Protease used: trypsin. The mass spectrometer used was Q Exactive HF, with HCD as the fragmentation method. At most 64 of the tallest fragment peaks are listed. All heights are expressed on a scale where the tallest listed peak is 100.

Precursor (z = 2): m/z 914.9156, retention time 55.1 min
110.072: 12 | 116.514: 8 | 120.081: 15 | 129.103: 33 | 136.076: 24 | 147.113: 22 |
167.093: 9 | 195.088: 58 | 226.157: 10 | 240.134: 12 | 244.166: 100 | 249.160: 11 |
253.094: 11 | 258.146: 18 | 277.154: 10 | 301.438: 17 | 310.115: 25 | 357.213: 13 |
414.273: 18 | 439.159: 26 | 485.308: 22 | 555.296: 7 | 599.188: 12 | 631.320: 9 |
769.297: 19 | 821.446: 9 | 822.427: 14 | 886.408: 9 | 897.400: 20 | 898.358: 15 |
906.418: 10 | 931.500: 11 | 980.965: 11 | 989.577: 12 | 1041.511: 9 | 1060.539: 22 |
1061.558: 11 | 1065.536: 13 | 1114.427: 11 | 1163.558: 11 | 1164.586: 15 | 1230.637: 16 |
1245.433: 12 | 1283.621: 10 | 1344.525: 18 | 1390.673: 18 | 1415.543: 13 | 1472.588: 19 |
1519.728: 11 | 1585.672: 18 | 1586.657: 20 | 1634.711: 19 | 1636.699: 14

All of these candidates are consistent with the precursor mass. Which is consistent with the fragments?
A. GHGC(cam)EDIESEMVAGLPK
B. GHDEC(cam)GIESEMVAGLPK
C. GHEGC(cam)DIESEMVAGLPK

B fits best.

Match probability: 0.99
Peak annotations:
110.072 → imm H
129.103 → y1-H2O
147.113 → y1
167.093 → a2
195.088 → b2
226.157 → y2-H2O
244.166 → y2
253.094 → int(HD)
310.115 → b3
414.273 → y4
439.159 → b4
485.308 → y5
599.188 → b5
769.297 → b7
886.408 → y16++
906.418 → precursor-NH3++
931.500 → y9
1060.539 → y10
1114.427 → b10
1230.637 → y12
1245.433 → b11
1344.525 → b12
1390.673 → y13
1415.543 → b13
1472.588 → b14
1519.728 → y14
1585.672 → b15